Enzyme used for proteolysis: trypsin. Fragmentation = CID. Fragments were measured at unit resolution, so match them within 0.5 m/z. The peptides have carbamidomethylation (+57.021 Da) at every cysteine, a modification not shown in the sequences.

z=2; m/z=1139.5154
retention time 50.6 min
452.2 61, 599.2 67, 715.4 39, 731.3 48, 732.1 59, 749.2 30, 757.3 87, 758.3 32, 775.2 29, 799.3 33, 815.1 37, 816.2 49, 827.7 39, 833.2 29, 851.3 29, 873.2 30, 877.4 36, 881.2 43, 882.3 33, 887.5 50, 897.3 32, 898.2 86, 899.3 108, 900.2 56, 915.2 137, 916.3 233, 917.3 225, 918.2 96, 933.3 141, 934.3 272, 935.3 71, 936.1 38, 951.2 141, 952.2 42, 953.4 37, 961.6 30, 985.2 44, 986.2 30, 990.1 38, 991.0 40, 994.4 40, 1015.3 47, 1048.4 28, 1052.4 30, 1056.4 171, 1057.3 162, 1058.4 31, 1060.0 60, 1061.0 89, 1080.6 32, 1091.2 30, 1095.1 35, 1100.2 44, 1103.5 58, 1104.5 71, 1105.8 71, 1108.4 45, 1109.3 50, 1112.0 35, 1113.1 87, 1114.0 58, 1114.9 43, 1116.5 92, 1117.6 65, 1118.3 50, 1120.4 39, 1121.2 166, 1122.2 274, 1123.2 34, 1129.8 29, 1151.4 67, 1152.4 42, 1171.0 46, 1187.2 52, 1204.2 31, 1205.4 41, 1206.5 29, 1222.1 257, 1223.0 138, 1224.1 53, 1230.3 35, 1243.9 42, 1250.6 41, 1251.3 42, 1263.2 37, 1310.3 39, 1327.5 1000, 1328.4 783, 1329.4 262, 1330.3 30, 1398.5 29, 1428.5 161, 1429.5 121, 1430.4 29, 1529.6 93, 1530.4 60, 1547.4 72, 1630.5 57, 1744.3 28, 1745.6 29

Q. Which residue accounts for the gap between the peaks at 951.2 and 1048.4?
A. The residue matching the gap of 97.2 is proline (P), residue mass 97.1.

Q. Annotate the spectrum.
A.
452.2,y4
599.2,y5
731.3,b7-H2O
732.1,b7-NH3
749.2,b7
757.3,y7
758.3,y7 iso1
833.2,b8-NH3
933.3,b9-H2O
934.3,b9-NH3
935.3,b9-NH3 iso1
951.2,b9
952.2,b9 iso1
1048.4,b10
1056.4,y10
1118.3,b11-NH3
1205.4,b12-NH3
1206.5,b12-NH3 iso1
1327.5,y13
1328.4,y13 iso1
1428.5,y14
1429.5,y14 iso1
1529.6,y15
1530.4,y15 iso1

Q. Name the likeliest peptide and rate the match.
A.
1. SAFNNNTTTPSSPSDSAFFGTK: high, 99%